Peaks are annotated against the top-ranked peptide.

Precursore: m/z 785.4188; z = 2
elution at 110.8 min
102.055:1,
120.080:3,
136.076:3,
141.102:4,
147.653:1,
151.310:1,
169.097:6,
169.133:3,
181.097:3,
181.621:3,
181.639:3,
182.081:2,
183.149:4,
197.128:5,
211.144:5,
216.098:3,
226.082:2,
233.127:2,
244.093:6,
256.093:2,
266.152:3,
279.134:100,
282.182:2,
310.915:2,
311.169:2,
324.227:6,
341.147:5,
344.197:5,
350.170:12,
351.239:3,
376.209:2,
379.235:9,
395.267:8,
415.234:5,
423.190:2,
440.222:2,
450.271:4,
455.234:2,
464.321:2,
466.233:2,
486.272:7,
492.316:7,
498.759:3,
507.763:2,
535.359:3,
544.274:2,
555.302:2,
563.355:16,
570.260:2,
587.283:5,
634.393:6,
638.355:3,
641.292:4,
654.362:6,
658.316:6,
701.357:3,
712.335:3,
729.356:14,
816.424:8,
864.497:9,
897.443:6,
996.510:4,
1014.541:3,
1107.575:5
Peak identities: 182.081: y(1), 279.134: y(2), 350.170: y(3), 244.093: b(2), 341.147: b(3), 587.283: b(5), 658.316: b(6), 729.356: b(7), 897.443: b(9), 1107.575: b(11), 226.082: b(2)-18, 423.190: b(4)-17, 570.260: b(5)-17, 641.292: b(6)-17, 712.335: b(7)-17, 216.098: a(2), 701.357: a(7), 141.102: internal AP-28, 169.097: internal AP, 169.133: internal PV-28, 183.149: internal PI-28, 197.128: internal PV, 211.144: internal PI, 266.152: internal PAP, 282.182: internal API, 311.169: internal AAPA, 324.227: internal PII, 344.197: internal PVF, 379.235: internal PAPI, 395.267: internal APII, 415.234: internal PVFA, 486.272: internal PVFAA, 492.316: internal PAPII, 563.355: internal PAPIIA, 102.055: imm. E, 120.080: imm. F, 136.076: imm. Y
Best hit: NEPVFAAPAPIIAPY
Estimated probability: 99%
Alternatives: nothing close
Molecular formula: C76H112N16O20; Matched intensity: 77%; Cleavages seen: 10 of 14; Precursor neutral mass: 1568.823 Da; Residues the ladder does not order: N1-E2, V4-F5, P8-A9, P10-I11

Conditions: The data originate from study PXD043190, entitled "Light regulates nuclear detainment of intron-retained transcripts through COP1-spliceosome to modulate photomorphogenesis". The sample was obtained from Arabidopsis thaliana. Recorded for this sample: genotype: DCS1 overexpression (YFP tag); treatment: immunoprecipitation bait DCS1 (YFP tag). Digestion was done with trypsin. Instrument: Orbitrap Fusion; fragmentation: HCD.